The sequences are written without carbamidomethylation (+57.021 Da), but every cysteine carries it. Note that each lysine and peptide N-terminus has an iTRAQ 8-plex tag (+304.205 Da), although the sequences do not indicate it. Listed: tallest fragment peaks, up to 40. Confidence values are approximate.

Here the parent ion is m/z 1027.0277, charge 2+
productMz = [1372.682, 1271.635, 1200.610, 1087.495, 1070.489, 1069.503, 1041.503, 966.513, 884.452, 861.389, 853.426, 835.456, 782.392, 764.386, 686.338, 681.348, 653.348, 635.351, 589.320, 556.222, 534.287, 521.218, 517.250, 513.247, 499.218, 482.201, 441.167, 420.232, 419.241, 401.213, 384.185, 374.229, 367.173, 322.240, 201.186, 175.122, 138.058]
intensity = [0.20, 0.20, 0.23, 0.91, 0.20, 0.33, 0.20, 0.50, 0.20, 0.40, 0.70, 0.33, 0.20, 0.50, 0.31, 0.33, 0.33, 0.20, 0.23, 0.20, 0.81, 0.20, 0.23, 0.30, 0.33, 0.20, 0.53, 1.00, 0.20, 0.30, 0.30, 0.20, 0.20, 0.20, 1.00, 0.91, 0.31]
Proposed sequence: DNFTAIPEGTNGVEER (prob. 99%)
Mods: only the fixed ones | Elemental formula: C80[13C]7H137N24[15N]O32 | Calculated monoisotopic mass: 2052.0067 Da | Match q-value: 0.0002 | From protein: Dihydropyrimidinase-related protein 3 (Dpysl3, Q62952) | Residues: 346-361
Assignments: b1+ = 420.232; y1+ = 175.122; y10+ = 1087.495; b2+ = 534.287; b5+ = 853.426; b4-H2O+ = 764.386; b6+ = 966.513; y8+ = 861.389; a3+ = 653.348; b3+ = 681.348; y10-H2O+ = 1069.503; b2-NH3+ = 517.250; b4+ = 782.392; y10-NH3+ = 1070.489; y12+ = 1271.635; y13+ = 1372.682

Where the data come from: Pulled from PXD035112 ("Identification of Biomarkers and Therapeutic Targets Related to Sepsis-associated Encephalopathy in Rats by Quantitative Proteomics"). The sample was prepared from Rattus norvegicus. Recorded for this sample: strain: Sprague-Dawley; material: whole brain tissue; time: 24 h after surgery; mixed groups: cecal ligation and puncture sepsis and sham surgery. Enzyme: trypsin. Which instrument? TripleTOF 5600.